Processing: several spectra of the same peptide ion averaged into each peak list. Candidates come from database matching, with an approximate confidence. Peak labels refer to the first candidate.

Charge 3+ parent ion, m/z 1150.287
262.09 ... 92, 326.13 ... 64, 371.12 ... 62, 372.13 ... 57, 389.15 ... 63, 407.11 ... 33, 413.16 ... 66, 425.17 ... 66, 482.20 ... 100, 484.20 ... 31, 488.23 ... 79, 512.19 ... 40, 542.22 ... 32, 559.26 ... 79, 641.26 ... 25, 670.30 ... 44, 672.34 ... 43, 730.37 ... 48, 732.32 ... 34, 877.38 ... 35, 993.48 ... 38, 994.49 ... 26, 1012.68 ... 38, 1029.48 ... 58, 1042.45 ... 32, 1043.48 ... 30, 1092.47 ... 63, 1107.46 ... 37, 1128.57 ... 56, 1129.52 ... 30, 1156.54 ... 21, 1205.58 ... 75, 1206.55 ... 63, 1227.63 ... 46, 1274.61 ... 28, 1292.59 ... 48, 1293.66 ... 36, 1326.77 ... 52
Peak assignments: 389.15 = y3 +QNK, 488.23 = y4 +V, 559.26 = y5 +A, 672.34 = y6 +L, 1029.48 = y9 +DEL, 1128.57 = y10 +V, 1227.63 = y11 +V, 1326.77 = y12 +V, 993.48 = b9, 1092.47 = b10 +V, 1205.58 = b11 +I, 1012.68 = b19(2+), 371.12 = y3-18, 1274.61 = b12-18, 1292.59 = b12 or y24(2+), 994.49 = b9 M+1, 1129.52 = y10 M+1, 1206.55 = b11 M+1
Top candidate: NVAHLGSWQVISPVEVSGYVVVVDELLAVQNK
Chance of being right: 90%
Other possibilities: -
Mods: none
Calculated mass: 3447.8402 Da
Intensity explained: 51%
Residues the ladder does not order: N1-Q9, S12-Y19, D24-L26, Q30-K32

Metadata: Biological source: Zea mays. The experiment used HCD for fragmentation. MS2 resolution: low (0.5 m/z tolerance).